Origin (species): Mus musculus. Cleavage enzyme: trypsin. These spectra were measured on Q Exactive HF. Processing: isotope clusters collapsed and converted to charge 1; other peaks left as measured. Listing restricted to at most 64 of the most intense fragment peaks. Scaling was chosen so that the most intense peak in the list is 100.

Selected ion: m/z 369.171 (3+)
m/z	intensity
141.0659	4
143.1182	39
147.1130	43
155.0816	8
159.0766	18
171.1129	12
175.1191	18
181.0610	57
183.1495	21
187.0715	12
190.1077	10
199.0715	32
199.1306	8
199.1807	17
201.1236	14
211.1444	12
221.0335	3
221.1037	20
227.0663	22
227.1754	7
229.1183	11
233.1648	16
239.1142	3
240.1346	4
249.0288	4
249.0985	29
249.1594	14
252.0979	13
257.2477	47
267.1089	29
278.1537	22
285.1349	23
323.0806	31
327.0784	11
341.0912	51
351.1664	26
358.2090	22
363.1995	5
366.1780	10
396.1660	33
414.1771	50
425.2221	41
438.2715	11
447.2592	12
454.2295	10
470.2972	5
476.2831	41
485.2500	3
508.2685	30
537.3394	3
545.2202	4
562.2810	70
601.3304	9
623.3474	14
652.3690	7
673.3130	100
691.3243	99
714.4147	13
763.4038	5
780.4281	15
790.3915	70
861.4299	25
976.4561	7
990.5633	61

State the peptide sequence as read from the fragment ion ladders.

Neutral mass 1104.491 Da (precursor m/z 369.171, 3+).

y series, read from the C-terminus, beginning at water plus a proton (19.018):
y1 147.1130: +128.0952 = K
y2 278.1537: +131.0407 = M
y3 425.2221: +147.0684 = F
y4 562.2810: +137.0589 = H
y5 691.3243: +129.0433 = E
y6 790.3915: +99.0672 = V
y7 861.4299: +71.0384 = A
y8 976.4561: +115.0262 = D
The last y ion falls 129.04 short of MH+, which corresponds to E

matched_peptide = EDAVEHFMK; calculated_mass = 1104.491 Da.

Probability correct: 0.99
Labelled peaks:
y1 147.1130
y2 278.1537
y3 425.2221
y4 562.2810
y5 691.3243
y6 790.3915
y7 861.4299
y8 976.4561
y5-H2O 673.3130
b2-H2O 227.0663
int. VEH 366.1780
int. EHF-H2O 396.1660
int. EHF 414.1771
int. EHFM 545.2202